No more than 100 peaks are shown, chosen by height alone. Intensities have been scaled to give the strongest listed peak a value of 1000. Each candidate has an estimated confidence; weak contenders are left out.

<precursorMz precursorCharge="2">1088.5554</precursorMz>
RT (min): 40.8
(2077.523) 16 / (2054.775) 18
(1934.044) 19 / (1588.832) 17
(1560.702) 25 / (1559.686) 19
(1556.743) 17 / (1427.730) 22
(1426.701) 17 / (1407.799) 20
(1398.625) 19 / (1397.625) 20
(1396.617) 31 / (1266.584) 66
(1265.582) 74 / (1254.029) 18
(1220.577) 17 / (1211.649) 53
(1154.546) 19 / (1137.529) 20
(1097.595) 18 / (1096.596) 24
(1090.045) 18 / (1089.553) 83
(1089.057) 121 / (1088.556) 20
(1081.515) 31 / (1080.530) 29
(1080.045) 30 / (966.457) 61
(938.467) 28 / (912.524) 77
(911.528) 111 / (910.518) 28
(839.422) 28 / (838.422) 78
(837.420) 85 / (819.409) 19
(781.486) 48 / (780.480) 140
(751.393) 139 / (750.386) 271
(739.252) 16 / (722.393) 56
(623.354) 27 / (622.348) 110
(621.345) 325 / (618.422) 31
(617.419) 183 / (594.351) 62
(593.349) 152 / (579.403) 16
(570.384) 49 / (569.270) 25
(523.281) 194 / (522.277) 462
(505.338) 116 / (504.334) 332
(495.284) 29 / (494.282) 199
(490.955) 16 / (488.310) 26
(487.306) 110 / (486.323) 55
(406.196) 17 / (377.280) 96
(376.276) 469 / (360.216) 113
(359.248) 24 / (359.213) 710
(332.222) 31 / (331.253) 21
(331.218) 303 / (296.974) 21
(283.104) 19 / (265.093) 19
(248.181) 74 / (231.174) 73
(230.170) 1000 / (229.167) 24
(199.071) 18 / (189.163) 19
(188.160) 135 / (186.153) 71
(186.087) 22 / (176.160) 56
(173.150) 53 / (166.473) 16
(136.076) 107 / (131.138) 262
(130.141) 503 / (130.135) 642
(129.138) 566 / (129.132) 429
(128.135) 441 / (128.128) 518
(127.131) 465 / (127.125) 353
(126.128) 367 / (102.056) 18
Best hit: (tmt)-EYVESENGQMYIQK(tmt)
Reliability: 0.99
PTMs: a TMT 6/10/11-plex tag on the N-terminus and a TMT 6/10/11-plex tag on K14
Elemental formula: C90[13C]8H152N20[15N]2O31S
Theoretical neutral mass: 2175.0924 Da
Matched intensity: 90%
Backbone bonds with an ion: 13 of 13
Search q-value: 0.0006
Protein: Protein kinase C theta type (Prkcq, Q02111)
Species: Mus musculus
Stretches of unproven order: none
Interpreted peaks: 376.276 y1; 504.334 y2; 617.419 y3; 780.480 y4; 911.528 y5; 1096.596 y7; 359.213 b1; 522.277 b2; 621.345 b3; 750.386 b4; 837.420 b5; 966.457 b6; 1137.529 b8; 1265.582 b9; 1396.617 b10; 1559.686 b11; 359.248 y1-NH3; 486.323 y2-H2O; 487.306 y2-NH3; 819.409 b5-H2O; 331.218 a1; 494.282 a2; 593.349 a3; 722.393 a4; 938.467 a6; 1080.045 p-NH3 2+; 1088.556 p 2+; 186.087 GQ internal; 102.056 immonium E; 136.076 immonium Y; 230.170 cleaved tag; 126.128 tag reporter; 127.125 tag reporter; 127.131 tag reporter; 128.128 tag reporter; 128.135 tag reporter; 129.132 tag reporter; 129.138 tag reporter; 130.135 tag reporter; 130.141 tag reporter; 131.138 tag reporter; 231.174 cleaved tag M+1; 332.222 a1 M+1; 360.216 b1 M+1; 377.280 y1 M+1; 488.310 y2-NH3 M+1; 495.284 a2 M+1; 505.338 y2 M+1; 523.281 b2 M+1; 594.351 a3 M+1; 618.422 y3 M+1; 622.348 b3 M+1; 623.354 b3 M+2; 751.393 b4 M+1; 781.486 y4 M+1; 838.422 b5 M+1; 839.422 b5 M+2; 912.524 y5 M+1; 1097.595 y7 M+1; 1266.584 b9 M+1; 1397.625 b10 M+1; 1398.625 b10 M+2; 1560.702 b11 M+1

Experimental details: This sample is of Mus musculus origin. Experimental condition: strain: C57BL/6 background; material: tibialis anterior muscle; health: mixed: healthy and Duchenne muscular dystrophy models; time: 80 weeks of age; multiplexed genotypes: wild type, mdx, mdx52 (3 mice each); fraction: IEF fraction 32. The protease here was trypsin. Which instrument and fragmentation? Q Exactive and HCD.